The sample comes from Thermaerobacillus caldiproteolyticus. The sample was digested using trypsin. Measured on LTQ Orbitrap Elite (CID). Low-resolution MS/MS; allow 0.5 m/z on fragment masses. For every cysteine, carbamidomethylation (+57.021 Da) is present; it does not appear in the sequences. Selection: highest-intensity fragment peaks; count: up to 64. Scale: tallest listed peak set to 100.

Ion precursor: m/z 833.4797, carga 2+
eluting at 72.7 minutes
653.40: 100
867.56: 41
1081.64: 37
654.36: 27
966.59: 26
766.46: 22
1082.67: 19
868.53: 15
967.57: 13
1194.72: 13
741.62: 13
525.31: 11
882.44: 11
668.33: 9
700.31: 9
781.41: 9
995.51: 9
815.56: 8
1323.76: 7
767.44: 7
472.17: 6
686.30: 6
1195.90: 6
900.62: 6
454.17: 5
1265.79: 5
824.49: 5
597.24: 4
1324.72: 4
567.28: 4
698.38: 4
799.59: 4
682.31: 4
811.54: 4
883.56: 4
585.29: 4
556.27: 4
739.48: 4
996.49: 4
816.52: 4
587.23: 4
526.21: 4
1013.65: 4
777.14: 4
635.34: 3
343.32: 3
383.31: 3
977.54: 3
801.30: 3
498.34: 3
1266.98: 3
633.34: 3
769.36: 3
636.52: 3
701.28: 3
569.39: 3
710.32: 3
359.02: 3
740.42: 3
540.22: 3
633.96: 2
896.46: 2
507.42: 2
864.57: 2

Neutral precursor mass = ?
It comes to 1664.945 Da, via (m/z − 1.00728) × 2.

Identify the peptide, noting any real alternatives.
LASEAIDVTLPGRPVK
Match confidence: high, 99%

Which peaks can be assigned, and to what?
653.40: y6, 867.56: y8, 1081.64: y10, 654.36: y6 isotope, 966.59: y9, 766.46: y7, 1082.67: y10 isotope, 868.53: y8 isotope, 967.57: y9 isotope, 1194.72: y11, 741.62: y14 2+, 882.44: b9-H2O, 700.31: b7, 781.41: b8-H2O, 995.51: b10-H2O, 1323.76: b13, 767.44: y7 isotope, 472.17: b5, 1195.90: y11 isotope, 454.17: b5-H2O, 1265.79: y12, 824.49: prec-H2O 2+, 1324.72: b13 isotope, 567.28: b6-H2O, 682.31: b7-H2O, 883.56: b9-H2O isotope, 585.29: b6, 556.27: y5, 996.49: b10-H2O isotope, 1013.65: b10, 635.34: y6-H2O, 343.32: y3, 383.31: b4-H2O, 1266.98: y12 isotope, 633.34: y12 2+, 701.28: b7 isotope

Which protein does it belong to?
Phenylalanine--tRNA ligase alpha subunit (pheS, A0A7V9Z4A9), residues 88 to 103.

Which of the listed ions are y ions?
y3, y5, y6, y7, y8, y9, y10, y11, y12 and y14.